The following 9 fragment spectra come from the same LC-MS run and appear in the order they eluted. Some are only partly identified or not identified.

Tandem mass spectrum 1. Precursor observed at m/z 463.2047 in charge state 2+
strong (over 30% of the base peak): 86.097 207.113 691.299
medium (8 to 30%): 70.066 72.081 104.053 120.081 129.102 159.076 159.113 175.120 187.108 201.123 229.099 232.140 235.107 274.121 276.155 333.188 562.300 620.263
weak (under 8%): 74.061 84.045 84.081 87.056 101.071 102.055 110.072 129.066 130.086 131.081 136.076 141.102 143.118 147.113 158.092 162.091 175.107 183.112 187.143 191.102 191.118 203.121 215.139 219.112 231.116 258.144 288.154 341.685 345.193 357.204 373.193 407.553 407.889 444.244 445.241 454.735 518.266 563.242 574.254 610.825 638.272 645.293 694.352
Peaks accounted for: y1 +R (175.120), y3 +SA (333.188), y5 +S[Formyl]D (563.242), y6 +G (620.263), y7 +A (691.299), b2 +SF (235.107), y1-NH3 (158.092), a2 (207.113), F immonium (120.081)
Peptide: SFAGS[Formyl]DSAR (85%); else other (15%)
Monoisotopic mass: 924.3937 Da
Mass error: +1.2 ppm
Bond coverage: 5 of 8
Residues whose order the peaks leave open: S1-F2, S5-D6, S7-A8

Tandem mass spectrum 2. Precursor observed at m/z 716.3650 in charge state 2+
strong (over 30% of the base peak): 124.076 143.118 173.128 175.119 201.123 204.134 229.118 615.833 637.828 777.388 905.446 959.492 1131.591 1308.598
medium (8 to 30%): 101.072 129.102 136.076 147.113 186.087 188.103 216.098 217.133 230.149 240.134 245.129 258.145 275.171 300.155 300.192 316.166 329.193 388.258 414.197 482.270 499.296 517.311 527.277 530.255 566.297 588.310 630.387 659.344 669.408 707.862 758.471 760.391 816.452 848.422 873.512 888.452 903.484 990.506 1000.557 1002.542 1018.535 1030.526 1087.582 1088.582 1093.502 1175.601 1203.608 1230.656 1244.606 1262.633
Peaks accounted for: y1 +R (175.119), y6 (777.388), y7 +A (848.422), y8 +G (905.446), y9 +I (1018.535), y11 +AN (1203.608), b2 +VE (229.118), b3 +A (300.155), b4 +N (414.197), b5 +I (527.277), b6-H2O (566.297), a2 (201.123), Q immonium (101.072), Y immonium (136.076)
Peptide: VEANIGAPQVS[Formyl]YR (85%); else other (15%)
Monoisotopic mass: 1430.7154 Da
Mass error: +0.0 ppm
Bond coverage: 7 of 12
Residues whose order the peaks leave open: V1-E2, P8-Y12

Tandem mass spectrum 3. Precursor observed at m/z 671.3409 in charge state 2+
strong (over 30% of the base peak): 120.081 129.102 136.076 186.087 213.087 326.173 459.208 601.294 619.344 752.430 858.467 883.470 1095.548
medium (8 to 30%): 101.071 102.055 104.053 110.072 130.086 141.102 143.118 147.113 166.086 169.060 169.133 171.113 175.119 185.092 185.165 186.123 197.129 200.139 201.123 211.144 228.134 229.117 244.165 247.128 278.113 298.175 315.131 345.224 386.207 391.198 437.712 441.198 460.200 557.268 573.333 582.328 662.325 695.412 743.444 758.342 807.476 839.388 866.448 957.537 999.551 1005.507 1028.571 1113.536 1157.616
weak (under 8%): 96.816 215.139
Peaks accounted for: y2 +LD (247.128), y4 +PD (459.208), b2 +KA (200.139), b3 +E[Carbamidomethyl] (386.207), b5 +PV (582.328), b6 +L (695.412), b7 +G (752.430), b8 +M (883.470), b10 +PD (1095.548), y2-H2O (229.117), y4-H2O (441.198), b8-NH3 (866.448), int(PDL) (326.173), M immonium (104.053)
Peptide: KAE[Carbamidomethyl]PVLGMPDLD (45%); else K[Carbamidomethyl]AEPVLGMPDLD (20%); else [Carbamidomethyl]-KAEPVLGMPDLD (10%); else other (25%)
These differ only in where the modification sits.

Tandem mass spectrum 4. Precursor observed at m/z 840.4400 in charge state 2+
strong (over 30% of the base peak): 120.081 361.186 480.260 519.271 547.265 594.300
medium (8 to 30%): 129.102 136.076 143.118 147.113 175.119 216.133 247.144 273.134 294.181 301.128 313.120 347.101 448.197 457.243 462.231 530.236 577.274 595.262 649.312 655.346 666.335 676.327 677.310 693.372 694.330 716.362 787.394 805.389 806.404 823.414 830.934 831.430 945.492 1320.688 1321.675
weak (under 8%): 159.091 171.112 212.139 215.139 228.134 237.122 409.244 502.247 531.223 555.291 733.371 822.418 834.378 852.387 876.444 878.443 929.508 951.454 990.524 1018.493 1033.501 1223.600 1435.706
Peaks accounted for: y1 +R (175.119), y4 +SAE (462.231), y6 +VD (676.327), y8 +TV (876.444), y12 (1320.688), y13-H2O++ (716.362), b2-H2O (212.139), precursor-H2O++ (830.934), precursor-NH3++ (831.430), F immonium (120.081)
Peptide: KTQ[Deamidated]PSFLTVVDSAER at M+1 (50%); else KTQPSFLTVVDSAER at M+2 (20%); else other (30%)
A deamidated peptide is hard to tell from a heavier isotope of the unmodified one.

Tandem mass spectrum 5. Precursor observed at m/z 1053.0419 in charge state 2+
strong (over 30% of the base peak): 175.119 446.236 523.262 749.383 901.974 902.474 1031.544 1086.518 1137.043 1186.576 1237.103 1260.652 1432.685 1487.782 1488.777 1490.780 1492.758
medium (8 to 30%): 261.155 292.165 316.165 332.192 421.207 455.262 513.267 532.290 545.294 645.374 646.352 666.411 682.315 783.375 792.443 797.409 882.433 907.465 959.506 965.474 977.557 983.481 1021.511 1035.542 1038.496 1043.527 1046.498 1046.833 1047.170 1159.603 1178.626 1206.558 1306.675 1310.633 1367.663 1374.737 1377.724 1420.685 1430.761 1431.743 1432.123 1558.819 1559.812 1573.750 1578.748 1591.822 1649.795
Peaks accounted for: y1 +R (175.119), y5 (666.411), y8 +PVD (977.557), y11 +GGS (1178.626), y12 +Q (1306.675), y13 +A (1377.724), y14 +D (1492.758), y15 +V (1591.822), y17++ +VL (902.474), y19++ +GG (959.506), b6 (513.267), b11 (983.481), b20++ (965.474), b14-H2O (1206.558), b16-H2O (1420.685), precursor-H2O++ (1043.527)
Peptide: GEGGVLVDAQGGSPVDHLLQR at M+1 (99%)
Monoisotopic mass: 2103.0709 Da
Bond coverage: 11 of 20
Residues whose order the peaks leave open: G1-E2, V5-L6, G12-S13, P14-D16, H17-Q20

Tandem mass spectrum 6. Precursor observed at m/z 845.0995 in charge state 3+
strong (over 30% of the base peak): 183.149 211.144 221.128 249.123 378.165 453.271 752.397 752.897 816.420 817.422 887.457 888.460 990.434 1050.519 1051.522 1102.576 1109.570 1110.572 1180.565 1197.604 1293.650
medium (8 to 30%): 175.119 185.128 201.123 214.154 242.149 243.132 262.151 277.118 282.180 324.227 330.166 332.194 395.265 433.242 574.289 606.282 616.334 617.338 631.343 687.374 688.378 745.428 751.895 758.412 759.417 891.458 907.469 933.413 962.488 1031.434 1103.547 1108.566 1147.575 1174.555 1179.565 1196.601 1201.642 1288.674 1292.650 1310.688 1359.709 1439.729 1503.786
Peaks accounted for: y8 (933.413), y9 +G (990.434), y11 +AL (1174.555), b2 +[Carbamidomethyl]-AL (242.149), b8 (891.458), b9 +A (962.488), b11 +QG (1147.575), b13 +LV (1359.709), a2 (214.154)
Peptide: [Carbamidomethyl]-ALTTGVQYAQGLVALGGDDEQLEK (30%); else other (70%)

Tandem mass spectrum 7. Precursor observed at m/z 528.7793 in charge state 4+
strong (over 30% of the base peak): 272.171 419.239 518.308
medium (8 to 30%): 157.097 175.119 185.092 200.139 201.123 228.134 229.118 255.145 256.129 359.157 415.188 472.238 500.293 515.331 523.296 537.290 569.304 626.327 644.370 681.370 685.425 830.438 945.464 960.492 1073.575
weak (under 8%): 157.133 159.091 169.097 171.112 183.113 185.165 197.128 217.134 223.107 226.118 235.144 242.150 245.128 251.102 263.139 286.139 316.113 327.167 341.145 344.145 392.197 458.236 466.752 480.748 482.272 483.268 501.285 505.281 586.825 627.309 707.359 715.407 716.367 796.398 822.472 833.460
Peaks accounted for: y1 +R (175.119), y2 +P (272.171), y3 +F (419.239), y4 +V (518.308), y5 +Y (681.370), y6 +D (796.398), b2 +SP (185.092), b3 +A (256.129), b4 +A (327.167), b6 +GK[Carbamidomethyl] (569.304), b9 +PFF (960.492), b9++ (480.748), b10 +L (1073.575), b10++ (537.290), b11++ +V (586.825), b14++ +GSD (716.367), y2-NH3 (255.145), y4-NH3 (501.285), b9-NH3++ (472.238), b14-H2O++ (707.359), a2 (157.097), a3 (228.134), int(PA) (169.097), int(PF-CO) (217.134), int(YV-CO) (235.144), int(PF) (245.128), int(YV) (263.139), int(VGSD) (359.157), int(PFF) (392.197), int(PAAGK[Carbamidomethyl]) (482.272), int(PFFL) (505.281)
Peptide: SPAAGK[Carbamidomethyl]PFFLVGSDYVFPR (70%); else other (30%)

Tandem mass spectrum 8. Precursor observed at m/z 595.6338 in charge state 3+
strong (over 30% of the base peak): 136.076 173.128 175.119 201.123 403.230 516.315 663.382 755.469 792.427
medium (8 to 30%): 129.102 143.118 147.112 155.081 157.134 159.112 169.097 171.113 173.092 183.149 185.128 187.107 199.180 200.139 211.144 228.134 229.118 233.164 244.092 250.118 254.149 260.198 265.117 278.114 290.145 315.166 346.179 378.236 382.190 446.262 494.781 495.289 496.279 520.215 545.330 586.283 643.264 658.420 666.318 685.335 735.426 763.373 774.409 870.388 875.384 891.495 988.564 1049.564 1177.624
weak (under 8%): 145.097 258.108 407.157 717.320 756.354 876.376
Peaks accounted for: y1 +R (175.119), y2 +D (290.145), y3 +L (403.230), y4 +L (516.315), y5 +F (663.382), y6 +E (792.427), y7 +V (891.495), y9 +GT (1049.564), y11 +GA (1177.624), b2 +SI (201.123), b3 +N (315.166), y6-H2O (774.409), b7-H2O (717.320), b9-H2O (875.384), b9-NH3 (876.376), a2 (173.128), int(IN-CO) (200.139), int(IN) (228.134), int(VE) (229.118), int(NY-CO) (250.118), int(EGA) (258.108), int(NY) (278.114), int(NYE) (407.157), Y immonium (136.076)
Peptide: SINYEGAGTVEFLLDR at M+1 (99%)
Monoisotopic mass: 1782.8788 Da
Bond coverage: 11 of 15
Residues whose order the peaks leave open: S1-I2, Y4-E5, G6-A7, G8-T9

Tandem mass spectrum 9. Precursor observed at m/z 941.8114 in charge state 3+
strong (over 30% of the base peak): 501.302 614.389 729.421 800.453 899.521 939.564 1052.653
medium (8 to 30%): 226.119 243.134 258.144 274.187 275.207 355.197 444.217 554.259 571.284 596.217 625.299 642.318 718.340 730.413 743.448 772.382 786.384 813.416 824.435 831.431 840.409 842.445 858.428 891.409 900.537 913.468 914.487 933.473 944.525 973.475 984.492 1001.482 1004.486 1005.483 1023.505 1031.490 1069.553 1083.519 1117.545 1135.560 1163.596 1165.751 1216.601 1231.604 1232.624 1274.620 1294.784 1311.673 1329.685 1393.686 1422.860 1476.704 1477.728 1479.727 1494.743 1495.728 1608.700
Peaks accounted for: y2 +KK (275.207), y4 +PE (501.302), y5 +L (614.389), y6 +D (729.421), y7 +A (800.453), y8 +V (899.521), y10 +C[Trioxidation]I (1163.596), y12 +TE (1393.686), y13 +T (1494.743), b3 +SGL (258.144), b6 +QNA (571.284), b7 +A (642.318), b9 +SI (842.445), b10 +A (913.468), b12 +GM[Oxidation] (1117.545), b13 +V (1216.601), b14 +L (1329.685), y11-H2O (1274.620), y13-H2O (1476.704), y13-NH3 (1477.728), b6-NH3 (554.259), b7-NH3 (625.299), b9-H2O (824.435), b14-H2O (1311.673), int(PEK) (355.197)
Peptide: SGLQNAASIAGM[Oxidation]VLTTEC[Trioxidation]IVADLPEKK (85%); else other (15%)
Monoisotopic mass: 2822.4042 Da
Mass error: +2.9 ppm
Bond coverage: 16 of 26
Residues whose order the peaks leave open: S1-L3, Q4-A6, S8-I9, G11-M12, T16-E17, C18-I19, P24-E25

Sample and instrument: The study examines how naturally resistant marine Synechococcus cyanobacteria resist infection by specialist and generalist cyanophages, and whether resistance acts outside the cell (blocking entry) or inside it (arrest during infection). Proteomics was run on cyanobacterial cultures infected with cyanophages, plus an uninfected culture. Sample details: organism: Synechococcus; treatment: cyanophage infection. Digested with trypsin. Instrument: Q Exactive; fragmentation: HCD.